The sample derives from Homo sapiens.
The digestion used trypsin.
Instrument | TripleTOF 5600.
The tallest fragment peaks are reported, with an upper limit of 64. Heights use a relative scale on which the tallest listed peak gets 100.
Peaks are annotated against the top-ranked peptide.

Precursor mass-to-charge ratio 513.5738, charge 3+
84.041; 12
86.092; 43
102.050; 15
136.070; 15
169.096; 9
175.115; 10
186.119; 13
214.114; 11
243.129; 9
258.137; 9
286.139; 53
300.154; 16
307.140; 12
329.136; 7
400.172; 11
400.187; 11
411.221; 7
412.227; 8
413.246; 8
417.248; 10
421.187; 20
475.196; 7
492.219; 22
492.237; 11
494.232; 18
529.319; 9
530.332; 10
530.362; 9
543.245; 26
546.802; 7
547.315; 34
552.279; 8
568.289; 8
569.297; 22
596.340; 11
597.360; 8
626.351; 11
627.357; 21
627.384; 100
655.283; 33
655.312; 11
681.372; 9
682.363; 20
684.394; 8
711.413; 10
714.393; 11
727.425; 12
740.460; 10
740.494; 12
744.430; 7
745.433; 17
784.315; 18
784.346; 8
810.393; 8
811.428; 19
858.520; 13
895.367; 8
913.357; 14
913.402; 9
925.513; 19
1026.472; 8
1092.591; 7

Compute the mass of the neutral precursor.
(m/z − 1.00728) × 3 = 1537.700 Da.

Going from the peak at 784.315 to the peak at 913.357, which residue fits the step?
The spacing of 129.042 matches glutamate (E), whose residue mass is 129.043.

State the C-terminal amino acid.
That is lysine (K).

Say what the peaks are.
186.119 → a2
214.114 → b2
307.140 → y2
400.187 → b4
421.187 → y3
475.196 → y4-NH3
492.219 → y4
626.351 → b6
655.283 → y5
784.315 → y6
895.367 → y7-H2O
913.357 → y7
1026.472 → y8

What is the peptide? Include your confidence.
NVDAILEEYANC[Carbamidomethyl]K
Est. probability: 99%